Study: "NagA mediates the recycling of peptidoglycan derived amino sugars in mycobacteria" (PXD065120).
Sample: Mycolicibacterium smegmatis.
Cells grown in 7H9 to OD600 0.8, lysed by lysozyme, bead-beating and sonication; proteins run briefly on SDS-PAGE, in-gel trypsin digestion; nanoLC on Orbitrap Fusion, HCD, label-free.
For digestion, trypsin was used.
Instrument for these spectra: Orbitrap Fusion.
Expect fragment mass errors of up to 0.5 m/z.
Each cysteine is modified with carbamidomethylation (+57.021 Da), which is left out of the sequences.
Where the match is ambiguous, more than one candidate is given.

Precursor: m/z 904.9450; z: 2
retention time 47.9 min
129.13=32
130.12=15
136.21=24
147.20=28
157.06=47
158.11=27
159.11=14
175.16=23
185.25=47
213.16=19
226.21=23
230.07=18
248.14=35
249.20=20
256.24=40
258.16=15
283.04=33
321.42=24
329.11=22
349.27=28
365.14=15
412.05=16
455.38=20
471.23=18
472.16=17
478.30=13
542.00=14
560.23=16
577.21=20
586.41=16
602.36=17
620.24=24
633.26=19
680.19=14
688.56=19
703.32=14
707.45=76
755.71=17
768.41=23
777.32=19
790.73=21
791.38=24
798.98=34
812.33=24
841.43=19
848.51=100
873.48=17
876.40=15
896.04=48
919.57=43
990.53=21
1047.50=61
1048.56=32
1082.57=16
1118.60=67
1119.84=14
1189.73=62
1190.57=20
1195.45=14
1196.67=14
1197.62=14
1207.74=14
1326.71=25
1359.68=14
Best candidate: LPQGSHAAGAPDGAAWFR
Probability: 99%
Modified residues: none
Error: +0.0 ppm
Matched intensity: 44%
Backbone bonds with an ion: 9 of 17
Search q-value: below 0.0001
Measured neutral mass: 1807.875 Da
Order not shown by the fragments: P2-S5, P11-D12, G13-F17
Identified fragments:
175.16,y1
707.45,y6
919.57,y8
990.53,y9
1047.50,y10
1118.60,y11
1189.73,y12
1326.71,y13
848.51,y17^2
620.24,b6
157.06,y1-H2O
321.42,b3-H2O
602.36,b6-H2O
873.48,b10-NH3
455.38,a5
896.04,precursor-H2O^2
1048.56,y10+i
1190.57,y12+i